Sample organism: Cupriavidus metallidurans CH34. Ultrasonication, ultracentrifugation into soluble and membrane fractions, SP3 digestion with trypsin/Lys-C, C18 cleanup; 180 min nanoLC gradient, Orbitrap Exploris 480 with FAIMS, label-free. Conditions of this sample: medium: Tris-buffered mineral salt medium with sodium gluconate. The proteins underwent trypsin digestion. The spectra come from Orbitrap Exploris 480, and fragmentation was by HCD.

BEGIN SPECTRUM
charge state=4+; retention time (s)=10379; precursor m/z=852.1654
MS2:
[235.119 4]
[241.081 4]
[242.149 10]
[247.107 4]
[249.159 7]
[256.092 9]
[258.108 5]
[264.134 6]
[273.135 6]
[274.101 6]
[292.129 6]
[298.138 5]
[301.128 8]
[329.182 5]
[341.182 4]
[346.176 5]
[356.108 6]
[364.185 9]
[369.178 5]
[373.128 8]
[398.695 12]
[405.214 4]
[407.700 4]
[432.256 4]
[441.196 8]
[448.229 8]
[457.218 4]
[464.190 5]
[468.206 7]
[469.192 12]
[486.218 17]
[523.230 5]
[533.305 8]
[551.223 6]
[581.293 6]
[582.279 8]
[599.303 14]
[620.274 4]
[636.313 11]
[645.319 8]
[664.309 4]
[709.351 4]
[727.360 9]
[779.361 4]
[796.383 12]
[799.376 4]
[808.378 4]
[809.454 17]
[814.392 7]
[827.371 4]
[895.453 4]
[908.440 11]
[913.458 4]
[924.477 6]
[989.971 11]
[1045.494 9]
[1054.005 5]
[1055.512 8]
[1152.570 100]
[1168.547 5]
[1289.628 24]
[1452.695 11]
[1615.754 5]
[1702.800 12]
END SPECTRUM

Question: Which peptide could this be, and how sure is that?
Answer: QEDLIQSVADSLQYISYYHPMDYITSLGR
ID confidence: 0.99
Runners-up: none

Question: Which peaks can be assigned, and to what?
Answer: 432.256 [y4], 533.305 [y5], 809.454 [y7], 924.477 [y8], 1055.512 [y9], 1152.570 [y10], 1289.628 [y11], 645.319 [y11^2+], 1452.695 [y12], 1615.754 [y13], 808.378 [y13^2+], 1702.800 [y14], 908.440 [y15^2+], 989.971 [y16^2+], 1054.005 [y17^2+], 258.108 [b2], 486.218 [b4], 599.303 [b5], 727.360 [b6], 814.392 [b7], 913.458 [b8], 636.313 [y11-18^2+], 799.376 [y13-18^2+], 1045.494 [y17-17^2+], 241.081 [b2-17], 356.108 [b3-17], 468.206 [b4-18], 469.192 [b4-17], 581.293 [b5-18], 582.279 [b5-17], 709.351 [b6-18], 796.383 [b7-18], 895.453 [b8-18], 1168.547 [b11-18], 235.119 [internal-HP], 242.149 [internal-IQ], 256.092 [internal-ADS-18], 264.134 [internal-QY-28], 273.135 [internal-YH-28], 274.101 [internal-ADS], 292.129 [internal-QY], 301.128 [internal-YH], 329.182 [internal-IQS], 346.176 [internal-YIS-18], 364.185 [internal-YIS], 405.214 [internal-LQY], 464.190 [internal-YYH], 551.223 [internal-SYYH], 620.274 [internal-PMDYI]

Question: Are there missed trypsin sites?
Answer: No, none.